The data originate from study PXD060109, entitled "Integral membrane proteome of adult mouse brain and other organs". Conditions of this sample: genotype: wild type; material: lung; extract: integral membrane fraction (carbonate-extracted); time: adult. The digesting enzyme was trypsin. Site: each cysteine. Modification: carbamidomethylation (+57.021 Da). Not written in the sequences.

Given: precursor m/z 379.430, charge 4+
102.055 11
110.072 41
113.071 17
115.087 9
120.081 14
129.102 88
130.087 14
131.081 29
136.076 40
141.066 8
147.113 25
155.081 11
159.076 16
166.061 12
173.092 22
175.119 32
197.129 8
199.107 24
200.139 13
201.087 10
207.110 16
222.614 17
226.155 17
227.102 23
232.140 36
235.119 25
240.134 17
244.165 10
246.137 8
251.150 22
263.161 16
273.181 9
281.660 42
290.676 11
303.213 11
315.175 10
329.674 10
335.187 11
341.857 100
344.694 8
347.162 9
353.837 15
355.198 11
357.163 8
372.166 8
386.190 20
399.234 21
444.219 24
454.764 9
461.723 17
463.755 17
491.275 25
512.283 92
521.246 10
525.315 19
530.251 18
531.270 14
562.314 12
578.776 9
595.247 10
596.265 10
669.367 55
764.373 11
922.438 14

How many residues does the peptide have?
Residue count: 15.

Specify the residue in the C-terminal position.
It is arginine (R).

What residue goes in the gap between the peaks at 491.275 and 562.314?
Observed difference: 71.039. Matching residue: alanine (A). Residue mass: 71.037.

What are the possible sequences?
  GTAEPHSASDAGMKR - 99%

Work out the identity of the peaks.
102.06 (immonium E), 110.07 (immonium H), 131.08 (a2), 141.07 (b2-H2O), 159.08 (b2), 175.12 (y1), 281.66 (y5++), 303.21 (y2), 353.84 (y10+++), 386.19 (y11+++), 461.72 (y9++), 491.28 (y4), 521.25 (y10-H2O++), 530.25 (y10++), 562.31 (y5), 578.78 (y11++), 595.25 (int PHSASD), 764.37 (y7), 922.44 (y9)

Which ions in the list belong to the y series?
y1, y2, y4, y5, y7, y9, y10 and y11.

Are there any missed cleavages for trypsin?
1 (after K14).

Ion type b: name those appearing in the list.
b2.

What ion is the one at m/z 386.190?
At m/z 386.190 the ion is y11+++, which denotes the last 11 residues (PHSASDAGMKR), charge 3+.